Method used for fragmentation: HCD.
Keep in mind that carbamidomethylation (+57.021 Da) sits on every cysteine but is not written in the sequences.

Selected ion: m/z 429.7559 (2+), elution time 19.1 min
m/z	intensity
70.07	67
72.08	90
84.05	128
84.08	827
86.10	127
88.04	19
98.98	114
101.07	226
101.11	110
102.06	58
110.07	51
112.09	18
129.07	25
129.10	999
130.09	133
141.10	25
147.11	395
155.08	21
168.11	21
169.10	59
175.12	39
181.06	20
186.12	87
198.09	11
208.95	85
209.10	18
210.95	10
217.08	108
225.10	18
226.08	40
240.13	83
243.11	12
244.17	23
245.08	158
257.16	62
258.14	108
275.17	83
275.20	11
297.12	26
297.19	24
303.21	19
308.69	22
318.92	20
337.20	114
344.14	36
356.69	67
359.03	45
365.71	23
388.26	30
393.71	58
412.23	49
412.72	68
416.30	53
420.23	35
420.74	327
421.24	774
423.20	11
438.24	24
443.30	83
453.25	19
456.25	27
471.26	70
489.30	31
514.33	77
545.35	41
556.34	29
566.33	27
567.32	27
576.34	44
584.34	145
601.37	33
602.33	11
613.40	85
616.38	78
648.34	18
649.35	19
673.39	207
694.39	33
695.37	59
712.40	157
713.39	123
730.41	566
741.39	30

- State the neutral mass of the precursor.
  857.497 Da. Working: subtract the proton mass 1.00728 from the m/z, then multiply by 2.

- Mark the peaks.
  {"147.11": "y1", "275.17": "y2", "388.26": "y3", "489.30": "y4", "576.34": "y5", "673.39": "y6", "337.20": "y6++", "730.41": "y7", "365.71": "y7++", "186.12": "b2", "471.26": "b5", "584.34": "b6", "712.40": "b7", "129.10": "y1-H2O", "130.09": "y1-NH3", "257.16": "y2-H2O", "258.14": "y2-NH3", "713.39": "y7-NH3", "168.11": "b2-H2O", "169.10": "b2-NH3", "453.25": "b5-H2O", "566.33": "b6-H2O", "567.32": "b6-NH3", "694.39": "b7-H2O", "695.37": "b7-NH3", "101.11": "a1", "556.34": "a6", "155.08": "GP internal", "70.07": "immonium P", "84.05": "immonium Q-NH3", "84.08": "immonium K-NH3", "86.10": "immonium L/I", "101.07": "immonium Q"}

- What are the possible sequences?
  KGPSTIQK 0.99